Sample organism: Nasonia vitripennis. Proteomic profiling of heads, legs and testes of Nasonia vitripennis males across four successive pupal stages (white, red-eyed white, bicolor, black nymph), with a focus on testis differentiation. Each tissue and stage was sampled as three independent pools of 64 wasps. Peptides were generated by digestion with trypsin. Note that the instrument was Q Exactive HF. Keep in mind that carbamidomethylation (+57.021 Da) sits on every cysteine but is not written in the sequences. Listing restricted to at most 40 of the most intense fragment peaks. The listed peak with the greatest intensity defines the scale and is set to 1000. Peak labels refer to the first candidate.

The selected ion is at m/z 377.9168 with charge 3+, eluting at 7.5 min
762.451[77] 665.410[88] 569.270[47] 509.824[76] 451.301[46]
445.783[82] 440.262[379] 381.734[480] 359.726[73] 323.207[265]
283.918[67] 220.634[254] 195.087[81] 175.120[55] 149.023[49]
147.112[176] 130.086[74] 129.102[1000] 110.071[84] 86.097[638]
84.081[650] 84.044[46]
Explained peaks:
175.120,y1
440.262,y4
220.634,y4 2+
665.410,y6
762.451,y7
381.734,y7 2+
445.783,y8 2+
509.824,y9 2+
323.207,KPP internal
451.301,KKPP internal
84.081,K-NH3 immonium
86.097,L/I immonium
Proposed peptide: IKKPPKPAPR
ID confidence: 0.99
Molecular formula: C53H94N16O11; Monoisotopic mass: 1130.7288 Da; Intensity explained: 65%; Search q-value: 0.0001; Taxon: Nasonia vitripennis